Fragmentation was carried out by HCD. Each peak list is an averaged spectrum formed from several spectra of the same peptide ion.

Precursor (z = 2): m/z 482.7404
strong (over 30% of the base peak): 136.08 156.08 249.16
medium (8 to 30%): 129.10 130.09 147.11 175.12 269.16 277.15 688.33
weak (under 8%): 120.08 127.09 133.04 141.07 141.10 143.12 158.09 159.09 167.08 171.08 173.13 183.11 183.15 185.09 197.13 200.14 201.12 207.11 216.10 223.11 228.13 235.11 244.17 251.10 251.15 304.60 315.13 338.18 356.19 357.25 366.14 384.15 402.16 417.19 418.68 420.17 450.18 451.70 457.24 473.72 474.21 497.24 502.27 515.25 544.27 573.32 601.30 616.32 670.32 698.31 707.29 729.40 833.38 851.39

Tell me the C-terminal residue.
Histidine, symbol H.

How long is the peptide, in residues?
A total of 9 residues.

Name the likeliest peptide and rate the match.
1. LYSGSTSLH [0.99]

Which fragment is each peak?
156.08: y1
269.16: y2
356.19: y3
457.24: y4
544.27: y5
601.30: y6
688.33: y7
851.39: y8
277.15: b2
251.15: y2-H2O
338.18: y3-H2O
670.32: y7-H2O
833.38: y8-H2O
417.19: y8-H2O++
249.16: a2
173.13: internal SL-CO
183.11: internal SL-H2O
201.12: internal SL
223.11: internal YS-CO
251.10: internal YS
136.08: immonium Y

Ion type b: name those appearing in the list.
b2.

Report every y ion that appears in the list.
y1, y2, y3, y4, y5, y6, y7 and y8.

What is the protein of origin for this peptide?
Fimbrin-like protein FimI (fimI, P39264), residues 143 to 151.

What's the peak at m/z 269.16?
At m/z 269.16: y2, corresponding to the last 2 residues (LH), charge 1+.